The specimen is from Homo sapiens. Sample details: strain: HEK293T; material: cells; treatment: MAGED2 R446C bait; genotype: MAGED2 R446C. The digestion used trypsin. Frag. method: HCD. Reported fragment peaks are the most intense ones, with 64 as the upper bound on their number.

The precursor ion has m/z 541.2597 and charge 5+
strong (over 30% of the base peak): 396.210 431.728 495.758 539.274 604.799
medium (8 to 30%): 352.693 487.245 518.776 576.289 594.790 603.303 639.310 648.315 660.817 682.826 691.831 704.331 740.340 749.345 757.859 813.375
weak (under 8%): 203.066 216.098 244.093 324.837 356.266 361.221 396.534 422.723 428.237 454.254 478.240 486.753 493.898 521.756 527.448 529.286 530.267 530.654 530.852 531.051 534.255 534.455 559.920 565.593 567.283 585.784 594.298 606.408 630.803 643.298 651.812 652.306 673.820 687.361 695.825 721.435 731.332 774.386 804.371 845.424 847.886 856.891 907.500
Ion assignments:
| m/z | ion |
|---|---|
| 352.693 | y7^2 |
| 396.210 | y8^2 |
| 431.728 | y9^2 |
| 495.758 | y10^2 |
| 539.274 | y11^2 |
| 603.303 | y12^2 |
| 660.817 | y13^2 |
| 704.331 | y14^2 |
| 356.266 | b3 |
| 606.408 | b5 |
| 721.435 | b6 |
| 361.221 | b6^2 |
| 907.500 | b8 |
| 454.254 | b8^2 |
| 518.776 | b9^2 |
| 576.289 | b10^2 |
| 604.799 | b11^2 |
| 648.315 | b12^2 |
| 691.831 | b13^2 |
| 749.345 | b14^2 |
| 813.375 | b15^2 |
| 856.891 | b16^2 |
| 428.237 | y4-17 |
| 529.286 | y5-17 |
| 774.386 | y8-17 |
| 845.424 | y9-17 |
| 422.723 | y9-18^2 |
| 486.753 | y10-18^2 |
| 487.245 | y10-17^2 |
| 530.267 | y11-18^2 |
| 594.298 | y12-18^2 |
| 594.790 | y12-17^2 |
| 651.812 | y13-18^2 |
| 652.306 | y13-17^2 |
| 695.825 | y14-17^2 |
| 567.283 | b10-18^2 |
| 639.310 | b12-18^2 |
| 682.826 | b13-18^2 |
| 740.340 | b14-18^2 |
| 804.371 | b15-18^2 |
| 847.886 | b16-18^2 |
| 203.066 | internal SD |
| 216.098 | internal QS |
| 244.093 | internal DQ |
Assignment: KVKHLDGEEDGSSDQSQASGTTGGRR, probability 0.99
Chemical formula: C106H176N38O45
Precursor error: -1.1 ppm
Bonds covered: 15 of 25
Protein: Melanoma-associated antigen D2 (MAGED2, Q9UNF1)
Species: Homo sapiens
Residues the ladder does not order: K1-K3, H4-L5, G7-E8, G20-R26